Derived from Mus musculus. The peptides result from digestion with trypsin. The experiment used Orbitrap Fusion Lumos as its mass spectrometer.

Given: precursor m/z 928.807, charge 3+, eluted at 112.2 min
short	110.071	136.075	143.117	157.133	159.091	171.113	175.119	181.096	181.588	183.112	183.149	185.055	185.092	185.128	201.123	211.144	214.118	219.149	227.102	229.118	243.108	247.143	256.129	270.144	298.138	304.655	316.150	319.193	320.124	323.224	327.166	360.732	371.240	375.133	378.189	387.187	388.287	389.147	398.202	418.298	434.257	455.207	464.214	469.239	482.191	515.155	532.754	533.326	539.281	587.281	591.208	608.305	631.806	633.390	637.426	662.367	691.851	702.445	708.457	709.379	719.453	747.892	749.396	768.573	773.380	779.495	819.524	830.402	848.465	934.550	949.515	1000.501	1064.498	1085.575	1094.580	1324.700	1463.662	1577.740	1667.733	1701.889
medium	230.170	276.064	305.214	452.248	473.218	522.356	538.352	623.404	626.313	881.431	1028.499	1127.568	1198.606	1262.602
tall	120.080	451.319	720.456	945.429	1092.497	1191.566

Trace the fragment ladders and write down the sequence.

Precursor record: m/z 928.807 | charge 3+ | neutral mass 2783.399 Da.

In the y series, reading runs from the C-terminus and begins at water plus a proton (19.018):
y1 451.319: +432.301 = K(+304.21)
y2 522.356: +71.037 = A
y3 623.404: +101.048 = T
y4 720.456: +97.052 = P
y5 819.524: +99.068 = V
y6 934.550: +115.026 = D
y7 1094.580: +160.030 = C(+57.02)
Subtract the last y ion from the whole peptide (MH+): 1689.83 = an open gap

Starting from a proton (1.007), the b series reads from the N-terminus:
b1 452.248: +451.241 = M(+15.99) with the terminal +304.21
b2 539.281: +87.033 = S
b3 626.313: +87.032 = S
b4 773.380: +147.067 = F
b5 830.402: +57.022 = G
b6 945.429: +115.027 = D
b7 1092.497: +147.068 = F
b8 1191.566: +99.069 = V
b9 1262.602: +71.036 = A
b ion 1577.740: +315.138 = a gap that fits E + W (order open)

Given the precursor mass, the b ion at 1577.740 and the y ion at 1094.580 break bonds that are 113.09 apart: L/I

That gives [+304.2071]-M[+15.9949]SSFGDFVA(315.138 Da)LC[+57.0215]DVPTAK[+304.2071]; these steps do not settle the rest. I and L are not distinguished.

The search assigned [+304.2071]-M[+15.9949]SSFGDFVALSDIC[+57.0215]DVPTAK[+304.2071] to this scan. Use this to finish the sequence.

LSD accounts for the 315.138 gap (calc. 315.143).
Calculated mass 2783.401 Da; observed 2783.399 Da.

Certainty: 99%
Peak labels: 451.319 y1, 522.356 y2, 623.404 y3, 720.456 y4, 360.732 y4^2, 819.524 y5, 934.550 y6, 1094.580 y7, 452.248 b1, 539.281 b2, 626.313 b3, 773.380 b4, 830.402 b5, 945.429 b6, 1092.497 b7, 1191.566 b8, 1262.602 b9, 1577.740 b12, 702.445 y4-18, 608.305 b3-18, 709.379 b4-64, 881.431 b6-64, 1028.499 b7-64, 1127.568 b8-64, 1198.606 b9-64, 1064.498 a7, 143.117 internal VA-28, 157.133 internal AL-28, 171.113 internal VA, 183.112 internal LS-18, 185.128 internal AL, 201.123 internal LS, 219.149 internal FV-28, 229.118 internal DI, 247.143 internal FV, 270.144 internal PTA, 276.064 internal C[+57.0215]D, 298.138 internal LSD-18, 316.150 internal LSD, 320.124 internal FGD, 375.133 internal C[+57.0215]DV, 387.187 internal ALSD, 389.147 internal DIC[+57.0215], 120.080 imm F, 305.214 whole tag